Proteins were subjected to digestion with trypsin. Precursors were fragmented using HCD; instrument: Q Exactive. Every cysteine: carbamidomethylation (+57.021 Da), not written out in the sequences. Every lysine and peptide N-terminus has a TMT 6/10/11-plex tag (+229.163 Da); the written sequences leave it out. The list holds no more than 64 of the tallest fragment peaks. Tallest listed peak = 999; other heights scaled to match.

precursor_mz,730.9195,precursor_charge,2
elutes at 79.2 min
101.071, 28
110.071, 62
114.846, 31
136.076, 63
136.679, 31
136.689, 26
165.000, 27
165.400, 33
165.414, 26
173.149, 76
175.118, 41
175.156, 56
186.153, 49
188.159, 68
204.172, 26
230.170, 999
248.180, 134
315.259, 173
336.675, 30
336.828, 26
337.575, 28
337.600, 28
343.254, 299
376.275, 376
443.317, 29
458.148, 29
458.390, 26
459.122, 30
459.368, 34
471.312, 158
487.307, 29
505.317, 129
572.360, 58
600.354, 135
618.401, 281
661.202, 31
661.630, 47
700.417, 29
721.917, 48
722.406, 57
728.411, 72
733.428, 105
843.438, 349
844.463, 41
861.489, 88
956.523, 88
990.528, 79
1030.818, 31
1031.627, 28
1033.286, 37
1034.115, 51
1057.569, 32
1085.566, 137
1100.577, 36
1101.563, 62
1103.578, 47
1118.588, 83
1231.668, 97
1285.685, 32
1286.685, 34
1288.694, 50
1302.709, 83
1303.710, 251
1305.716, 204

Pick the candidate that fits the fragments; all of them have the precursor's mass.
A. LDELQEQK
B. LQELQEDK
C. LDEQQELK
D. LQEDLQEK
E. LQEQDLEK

Answer: E, LQEQDLEK. Matched b and y fragment ions: 5 for A, 8 for B, 6 for C, 10 for D and 14 for E.

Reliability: secure
What each peak is: {"376.275": "y1+ +K", "505.317": "y2+ +E", "618.401": "y3+ +L", "733.428": "y4+ +D", "861.489": "y5+ +Q", "990.528": "y6+ +E", "1118.588": "y7+ +Q", "343.254": "b1+ +L", "471.312": "b2+ +Q", "600.354": "b3+ +E", "728.411": "b4+ +Q", "843.438": "b5+ +D", "956.523": "b6+ +L", "1085.566": "b7+ +E", "487.307": "y2-H2O+", "844.463": "y5-NH3+", "1100.577": "y7-H2O+", "1101.563": "y7-NH3+", "315.259": "a1+", "443.317": "a2+", "572.360": "a3+", "700.417": "a4+", "1057.569": "a7+", "721.917": "precursor-H2O++", "722.406": "precursor-NH3++", "101.071": "imm Q", "230.170": "cleaved tag"}